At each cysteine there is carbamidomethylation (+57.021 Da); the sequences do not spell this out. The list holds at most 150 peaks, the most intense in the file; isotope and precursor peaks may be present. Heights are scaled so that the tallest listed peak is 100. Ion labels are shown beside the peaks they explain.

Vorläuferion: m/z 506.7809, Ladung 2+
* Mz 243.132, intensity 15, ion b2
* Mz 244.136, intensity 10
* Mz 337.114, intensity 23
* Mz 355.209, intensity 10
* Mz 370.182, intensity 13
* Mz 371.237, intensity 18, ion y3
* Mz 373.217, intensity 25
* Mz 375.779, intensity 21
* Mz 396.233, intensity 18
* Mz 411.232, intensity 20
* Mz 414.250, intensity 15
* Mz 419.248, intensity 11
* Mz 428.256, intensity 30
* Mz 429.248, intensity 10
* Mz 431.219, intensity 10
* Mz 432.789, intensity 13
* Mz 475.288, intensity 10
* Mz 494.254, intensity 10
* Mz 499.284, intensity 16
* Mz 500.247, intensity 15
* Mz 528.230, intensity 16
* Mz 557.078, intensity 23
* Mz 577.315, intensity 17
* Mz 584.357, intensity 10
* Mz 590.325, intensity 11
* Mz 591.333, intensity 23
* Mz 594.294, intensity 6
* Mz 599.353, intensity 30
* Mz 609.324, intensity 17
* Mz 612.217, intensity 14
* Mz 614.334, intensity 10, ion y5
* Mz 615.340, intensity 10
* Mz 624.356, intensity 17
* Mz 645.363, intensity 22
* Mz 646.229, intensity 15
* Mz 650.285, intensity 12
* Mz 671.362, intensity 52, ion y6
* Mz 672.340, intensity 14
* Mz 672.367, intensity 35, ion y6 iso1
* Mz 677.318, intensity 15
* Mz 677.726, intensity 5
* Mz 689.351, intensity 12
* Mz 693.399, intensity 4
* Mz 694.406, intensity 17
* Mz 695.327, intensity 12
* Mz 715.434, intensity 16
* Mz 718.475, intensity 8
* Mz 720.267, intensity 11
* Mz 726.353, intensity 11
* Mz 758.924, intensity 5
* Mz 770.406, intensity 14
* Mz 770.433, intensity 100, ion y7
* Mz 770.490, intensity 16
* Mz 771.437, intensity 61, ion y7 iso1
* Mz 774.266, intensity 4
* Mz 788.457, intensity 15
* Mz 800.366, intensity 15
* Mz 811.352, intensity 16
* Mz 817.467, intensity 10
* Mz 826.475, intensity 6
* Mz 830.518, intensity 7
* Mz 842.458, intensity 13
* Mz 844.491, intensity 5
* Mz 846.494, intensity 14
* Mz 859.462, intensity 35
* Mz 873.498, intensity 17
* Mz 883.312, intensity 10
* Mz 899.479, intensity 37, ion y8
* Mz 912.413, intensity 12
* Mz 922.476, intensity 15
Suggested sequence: LEVGGWPVR
How sure: near certain
Could also be: none
Calculated mass: 1011.5502 Da; Precursor mass error: -2.9 ppm; Intensity explained: 27%; Bond coverage: 5 of 8; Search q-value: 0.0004; Source protein: Zinc metalloprotease (CCNA_00251, A0A0H3C5H5); Position in protein: 15-23; Neutral mass: 1011.547 Da; Stretches of unproven order: G5-W6, P7-R9

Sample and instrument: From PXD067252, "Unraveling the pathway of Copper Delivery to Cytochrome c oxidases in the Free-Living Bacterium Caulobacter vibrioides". The sample was prepared from Caulobacter vibrioides NA1000. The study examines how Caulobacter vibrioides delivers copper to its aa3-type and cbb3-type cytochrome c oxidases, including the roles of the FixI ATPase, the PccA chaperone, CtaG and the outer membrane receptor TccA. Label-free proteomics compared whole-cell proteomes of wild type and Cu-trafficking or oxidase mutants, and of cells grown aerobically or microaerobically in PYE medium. Experimental condition: strain: NA1000; material: whole cells. Protein cleavage by trypsin. The instrument in this experiment was timsTOF Pro.